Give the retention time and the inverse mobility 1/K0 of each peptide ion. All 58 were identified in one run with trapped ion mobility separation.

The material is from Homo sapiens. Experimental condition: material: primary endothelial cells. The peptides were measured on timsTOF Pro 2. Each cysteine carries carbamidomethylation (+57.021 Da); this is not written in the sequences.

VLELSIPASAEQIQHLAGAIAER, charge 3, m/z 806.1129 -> 1/K0 1.110, RT 60.0 min
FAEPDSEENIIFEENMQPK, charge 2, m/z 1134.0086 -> 1/K0 1.231, RT 42.8 min
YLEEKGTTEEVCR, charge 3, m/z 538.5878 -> 1/K0 0.802, RT 10.8 min
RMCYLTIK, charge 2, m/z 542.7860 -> 1/K0 0.902, RT 20.1 min
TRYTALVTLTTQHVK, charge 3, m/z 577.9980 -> 1/K0 0.921, RT 26.6 min
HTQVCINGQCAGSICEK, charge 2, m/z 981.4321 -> 1/K0 1.150, RT 14.8 min
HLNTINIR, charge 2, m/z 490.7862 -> 1/K0 0.848, RT 14.4 min
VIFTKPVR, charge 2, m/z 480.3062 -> 1/K0 0.849, RT 14.9 min
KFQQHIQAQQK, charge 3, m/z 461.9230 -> 1/K0 0.839, RT 6.5 min
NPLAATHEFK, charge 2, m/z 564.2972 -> 1/K0 0.940, RT 15.3 min
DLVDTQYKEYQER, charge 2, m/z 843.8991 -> 1/K0 1.084, RT 18.9 min
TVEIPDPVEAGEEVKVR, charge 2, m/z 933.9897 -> 1/K0 1.125, RT 37.3 min
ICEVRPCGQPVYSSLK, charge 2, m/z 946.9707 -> 1/K0 1.147, RT 21.9 min
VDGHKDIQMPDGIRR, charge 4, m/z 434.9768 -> 1/K0 0.771, RT 14.3 min
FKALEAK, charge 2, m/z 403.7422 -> 1/K0 0.770, RT 9.6 min
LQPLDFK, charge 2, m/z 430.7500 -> 1/K0 0.785, RT 28.5 min
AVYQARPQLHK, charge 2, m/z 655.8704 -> 1/K0 0.976, RT 9.2 min
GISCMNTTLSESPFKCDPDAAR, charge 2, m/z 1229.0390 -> 1/K0 1.279, RT 33.5 min
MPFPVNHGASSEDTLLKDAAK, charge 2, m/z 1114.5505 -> 1/K0 1.262, RT 31.7 min
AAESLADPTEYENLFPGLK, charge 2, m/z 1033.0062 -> 1/K0 1.197, RT 55.8 min
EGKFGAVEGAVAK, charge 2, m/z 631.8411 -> 1/K0 0.931, RT 15.1 min
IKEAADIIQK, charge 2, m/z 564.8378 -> 1/K0 0.925, RT 14.0 min
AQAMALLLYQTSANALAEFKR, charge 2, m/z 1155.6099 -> 1/K0 1.377, RT 60.6 min
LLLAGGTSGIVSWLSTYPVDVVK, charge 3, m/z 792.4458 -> 1/K0 1.055, RT 62.7 min
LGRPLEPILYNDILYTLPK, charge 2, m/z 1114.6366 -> 1/K0 1.306, RT 59.1 min
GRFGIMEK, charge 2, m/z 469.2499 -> 1/K0 0.794, RT 14.9 min
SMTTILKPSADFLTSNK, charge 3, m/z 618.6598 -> 1/K0 0.896, RT 41.5 min
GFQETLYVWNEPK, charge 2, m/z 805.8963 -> 1/K0 1.119, RT 43.9 min
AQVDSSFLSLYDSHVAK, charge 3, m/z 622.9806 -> 1/K0 0.938, RT 40.8 min
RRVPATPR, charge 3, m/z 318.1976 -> 1/K0 0.696, RT 5.9 min
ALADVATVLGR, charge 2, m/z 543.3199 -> 1/K0 0.876, RT 38.6 min
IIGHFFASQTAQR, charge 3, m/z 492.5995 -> 1/K0 0.799, RT 23.6 min
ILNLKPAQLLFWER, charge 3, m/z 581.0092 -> 1/K0 0.817, RT 57.7 min
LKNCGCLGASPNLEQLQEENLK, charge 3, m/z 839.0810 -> 1/K0 0.968, RT 32.7 min
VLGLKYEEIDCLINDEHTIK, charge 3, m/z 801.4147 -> 1/K0 1.087, RT 48.2 min
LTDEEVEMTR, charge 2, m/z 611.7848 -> 1/K0 0.919, RT 15.6 min
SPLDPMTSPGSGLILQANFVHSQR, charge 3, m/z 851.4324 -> 1/K0 1.134, RT 51.8 min
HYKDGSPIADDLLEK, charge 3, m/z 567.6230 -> 1/K0 0.847, RT 25.5 min
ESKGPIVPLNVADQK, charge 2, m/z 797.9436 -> 1/K0 1.046, RT 26.7 min
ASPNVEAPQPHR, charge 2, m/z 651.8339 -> 1/K0 0.947, RT 9.5 min
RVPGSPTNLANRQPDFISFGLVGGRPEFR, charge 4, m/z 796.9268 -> 1/K0 1.063, RT 47.6 min
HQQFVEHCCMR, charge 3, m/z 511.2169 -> 1/K0 0.827, RT 8.5 min
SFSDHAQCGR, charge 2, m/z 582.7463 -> 1/K0 0.912, RT 6.5 min
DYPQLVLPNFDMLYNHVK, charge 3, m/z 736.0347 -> 1/K0 0.917, RT 60.0 min
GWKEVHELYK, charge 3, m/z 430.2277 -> 1/K0 0.760, RT 15.9 min
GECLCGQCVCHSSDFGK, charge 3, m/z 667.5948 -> 1/K0 0.867, RT 15.0 min
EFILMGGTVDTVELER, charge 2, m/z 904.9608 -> 1/K0 1.126, RT 53.3 min
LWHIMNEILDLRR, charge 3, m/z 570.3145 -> 1/K0 0.844, RT 52.2 min
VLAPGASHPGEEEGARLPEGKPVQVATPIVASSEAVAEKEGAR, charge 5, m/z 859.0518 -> 1/K0 1.125, RT 35.5 min
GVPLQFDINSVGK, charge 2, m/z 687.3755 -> 1/K0 0.998, RT 43.4 min
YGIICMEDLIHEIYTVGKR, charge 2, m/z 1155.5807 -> 1/K0 1.335, RT 60.5 min
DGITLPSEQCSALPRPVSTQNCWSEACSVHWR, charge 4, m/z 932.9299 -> 1/K0 1.133, RT 44.8 min
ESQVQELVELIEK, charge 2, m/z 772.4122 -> 1/K0 1.038, RT 59.0 min
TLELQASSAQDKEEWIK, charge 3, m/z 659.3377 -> 1/K0 0.934, RT 29.8 min
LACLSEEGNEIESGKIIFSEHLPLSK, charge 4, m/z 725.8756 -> 1/K0 1.003, RT 49.9 min
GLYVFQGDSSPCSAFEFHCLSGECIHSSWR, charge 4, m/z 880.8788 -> 1/K0 1.099, RT 51.3 min
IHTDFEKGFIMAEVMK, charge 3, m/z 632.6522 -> 1/K0 0.914, RT 44.3 min
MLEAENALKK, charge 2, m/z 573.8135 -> 1/K0 0.937, RT 14.5 min